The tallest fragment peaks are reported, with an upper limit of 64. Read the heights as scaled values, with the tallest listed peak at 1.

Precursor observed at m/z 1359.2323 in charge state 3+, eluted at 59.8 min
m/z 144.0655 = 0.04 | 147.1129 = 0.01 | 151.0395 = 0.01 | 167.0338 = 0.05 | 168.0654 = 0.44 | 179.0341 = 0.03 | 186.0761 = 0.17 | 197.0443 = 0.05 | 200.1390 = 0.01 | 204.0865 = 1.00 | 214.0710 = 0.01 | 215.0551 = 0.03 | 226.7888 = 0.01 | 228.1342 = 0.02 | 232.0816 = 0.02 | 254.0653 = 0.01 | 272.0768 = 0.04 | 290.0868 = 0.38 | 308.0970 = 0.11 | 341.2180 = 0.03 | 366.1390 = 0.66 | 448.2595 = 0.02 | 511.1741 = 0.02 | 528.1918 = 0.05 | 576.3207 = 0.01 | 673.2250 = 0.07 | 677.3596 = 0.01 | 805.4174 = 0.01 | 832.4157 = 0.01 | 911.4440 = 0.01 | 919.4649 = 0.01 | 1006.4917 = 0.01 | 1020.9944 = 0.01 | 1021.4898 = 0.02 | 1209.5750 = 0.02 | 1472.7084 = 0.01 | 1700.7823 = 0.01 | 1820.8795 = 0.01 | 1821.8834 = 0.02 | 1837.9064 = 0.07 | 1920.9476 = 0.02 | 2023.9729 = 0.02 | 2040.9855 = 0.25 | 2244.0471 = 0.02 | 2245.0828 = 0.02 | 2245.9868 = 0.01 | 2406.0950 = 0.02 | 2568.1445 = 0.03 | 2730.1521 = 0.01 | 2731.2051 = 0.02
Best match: NLINDYVSN[+2236.7623]QTQGMIK via the M+1 peak, probable, 90%
PTMs: an N-glycan of composition HexNAc4Hex5NeuGc2 on N9
Formula: C162H264N28O90S
Bonds covered: 9 of 15
From protein: Serine protease inhibitor A3K (Serpina3k, P07759)
Residues: 177-192
Species: Mus musculus
Precursor neutral mass: 4074.675 Da (M+1 peak)
Residues whose order the peaks leave open: N1-L2, N4-V7, G13-I15
Assignments:
  147.1129 y(1)
  448.2595 y(4)
  576.3207 y(5)
  677.3596 y(6)
  805.4174 y(7)
  1006.4917 y(9)
  228.1342 b(2)
  341.2180 b(3)
  832.4157 b(7)
  919.4649 b(8)
  200.1390 a(2)
  144.0655 HexNAc fragment
  168.0654 HexNAc-2H2O
  186.0761 HexNAc-H2O
  204.0865 HexNAc
  290.0868 NeuGc-H2O
  308.0970 NeuGc
  366.1390 HexHexNAc
  528.1918 Hex2HexNAc
  1020.9944 Y1^2
  1837.9064 Y0
  2040.9855 Y1
  2244.0471 Y2
  2406.0950 Y3
  2568.1445 Y4
  1021.4898 Y1^2 M+1

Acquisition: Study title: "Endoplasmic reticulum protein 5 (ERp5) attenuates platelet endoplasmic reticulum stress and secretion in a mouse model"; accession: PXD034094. The specimen is from Mus musculus. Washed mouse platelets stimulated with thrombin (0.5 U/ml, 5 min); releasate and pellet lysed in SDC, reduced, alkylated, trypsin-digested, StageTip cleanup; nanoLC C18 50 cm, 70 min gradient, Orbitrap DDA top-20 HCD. Protease used: trypsin. Fragment spectra were generated by HCD and measured on Q Exactive HF.